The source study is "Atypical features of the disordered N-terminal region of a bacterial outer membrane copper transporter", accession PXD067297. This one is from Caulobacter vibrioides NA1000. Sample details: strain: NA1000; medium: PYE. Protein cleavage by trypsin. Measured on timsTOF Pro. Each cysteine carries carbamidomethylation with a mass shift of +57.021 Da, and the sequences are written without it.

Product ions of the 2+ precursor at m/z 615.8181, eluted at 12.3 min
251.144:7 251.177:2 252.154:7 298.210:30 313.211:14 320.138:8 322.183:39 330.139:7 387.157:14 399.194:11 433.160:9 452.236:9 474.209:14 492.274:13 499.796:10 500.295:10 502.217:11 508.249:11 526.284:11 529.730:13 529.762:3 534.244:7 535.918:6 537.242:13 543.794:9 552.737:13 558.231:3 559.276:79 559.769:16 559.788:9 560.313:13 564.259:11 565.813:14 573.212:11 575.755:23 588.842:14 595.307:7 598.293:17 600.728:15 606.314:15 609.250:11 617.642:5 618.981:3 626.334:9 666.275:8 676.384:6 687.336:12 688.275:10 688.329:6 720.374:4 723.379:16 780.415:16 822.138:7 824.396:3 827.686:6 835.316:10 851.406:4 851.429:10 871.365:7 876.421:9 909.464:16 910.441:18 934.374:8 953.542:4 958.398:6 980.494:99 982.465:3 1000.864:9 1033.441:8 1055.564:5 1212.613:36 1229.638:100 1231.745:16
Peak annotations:
b3 322.18
b5 508.25
y10(2+) 559.28
y5 626.33
y6 723.38
y7 780.42
y8 909.46
y9 980.49
Possible identities:
1) LHAEGPNLHSR - confident
PTMs: none | Formula: C52H83N19O16 | Calculated mass: 1229.6265 Da | Explained intensity: 28% | Order not shown by the fragments: N7-R11